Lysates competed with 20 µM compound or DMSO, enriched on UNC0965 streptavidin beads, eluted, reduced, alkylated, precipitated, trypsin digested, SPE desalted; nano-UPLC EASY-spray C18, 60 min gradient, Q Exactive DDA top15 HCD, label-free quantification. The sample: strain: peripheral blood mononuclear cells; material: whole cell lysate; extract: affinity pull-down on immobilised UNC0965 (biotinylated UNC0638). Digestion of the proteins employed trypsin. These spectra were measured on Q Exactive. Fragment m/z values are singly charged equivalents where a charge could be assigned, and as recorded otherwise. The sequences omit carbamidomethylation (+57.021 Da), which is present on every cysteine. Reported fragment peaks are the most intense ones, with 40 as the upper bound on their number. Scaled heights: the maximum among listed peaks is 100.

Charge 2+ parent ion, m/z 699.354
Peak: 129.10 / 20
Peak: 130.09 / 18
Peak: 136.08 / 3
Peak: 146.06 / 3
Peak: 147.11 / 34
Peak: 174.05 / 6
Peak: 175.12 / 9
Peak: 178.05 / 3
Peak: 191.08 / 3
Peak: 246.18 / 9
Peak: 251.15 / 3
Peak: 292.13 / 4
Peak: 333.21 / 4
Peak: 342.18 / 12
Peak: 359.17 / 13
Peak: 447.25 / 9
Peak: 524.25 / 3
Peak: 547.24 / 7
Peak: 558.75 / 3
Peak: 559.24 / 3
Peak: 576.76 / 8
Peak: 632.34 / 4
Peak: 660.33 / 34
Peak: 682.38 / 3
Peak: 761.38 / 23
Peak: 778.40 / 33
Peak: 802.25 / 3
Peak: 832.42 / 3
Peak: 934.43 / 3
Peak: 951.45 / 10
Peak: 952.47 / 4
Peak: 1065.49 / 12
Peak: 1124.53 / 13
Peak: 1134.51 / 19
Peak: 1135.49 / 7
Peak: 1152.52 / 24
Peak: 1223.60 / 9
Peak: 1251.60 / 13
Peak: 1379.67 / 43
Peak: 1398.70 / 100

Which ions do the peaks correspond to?
- 147.11: y1
- 246.18: y2
- 333.21: y3
- 447.25: y4
- 359.17: b3
- 547.24: b5
- 660.33: b6
- 761.38: b7
- 951.45: b8
- 1065.49: b9
- 1152.52: b10
- 576.76: b10^2
- 1251.60: b11
- 129.10: y1-18
- 130.09: y1-17
- 1223.60: y11-18
- 934.43: b8-17
- 524.25: b9-18^2
- 1134.51: b10-18
- 1135.49: b10-17
- 632.34: a6
- 1124.53: a10
- 292.13: internal TW[Trp->Kynurenin]

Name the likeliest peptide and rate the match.
- RSDTSLTW[Trp->Kynurenin]NSVK (fairly confident, 90%)

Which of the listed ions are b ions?
b3, b5, b6, b7, b8, b9, b10 and b11.

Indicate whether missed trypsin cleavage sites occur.
1, after R1.